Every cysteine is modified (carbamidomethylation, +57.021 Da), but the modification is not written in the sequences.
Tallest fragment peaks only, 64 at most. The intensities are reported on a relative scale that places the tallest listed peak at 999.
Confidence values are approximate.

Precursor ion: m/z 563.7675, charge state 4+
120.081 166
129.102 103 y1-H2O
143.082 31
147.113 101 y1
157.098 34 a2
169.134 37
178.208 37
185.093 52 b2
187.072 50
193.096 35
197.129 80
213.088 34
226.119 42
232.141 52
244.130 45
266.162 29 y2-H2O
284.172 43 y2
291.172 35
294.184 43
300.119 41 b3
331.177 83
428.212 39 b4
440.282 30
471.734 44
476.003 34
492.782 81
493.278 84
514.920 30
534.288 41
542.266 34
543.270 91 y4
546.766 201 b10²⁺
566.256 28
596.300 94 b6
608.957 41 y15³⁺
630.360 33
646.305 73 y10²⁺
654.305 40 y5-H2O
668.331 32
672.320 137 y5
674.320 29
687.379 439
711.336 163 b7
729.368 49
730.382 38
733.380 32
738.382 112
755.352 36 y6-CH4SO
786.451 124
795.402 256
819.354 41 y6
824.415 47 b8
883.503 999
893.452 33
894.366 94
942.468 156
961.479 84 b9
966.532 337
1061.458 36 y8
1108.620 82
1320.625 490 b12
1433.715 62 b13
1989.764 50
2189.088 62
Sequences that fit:
1. SPDKPADLHMVEIM(ox)EMQHK (very strong, 99%)
Chemical formula: C95H154N26O31S3 | Monoisotopic mass: 2251.0435 Da | Intensity explained: 33% | Bonds covered: 15 of 18 | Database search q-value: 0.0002 | Source protein: T-complex protein 1 subunit zeta (LOC113496326, A0A7E5VT10) | Protein positions: 181-199

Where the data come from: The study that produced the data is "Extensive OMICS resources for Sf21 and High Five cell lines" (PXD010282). Species in the dataset: Spodoptera frugiperda and Trichoplusia ni. Enzyme: trypsin. Charge deconvolution was applied to those fragments whose charge was readable.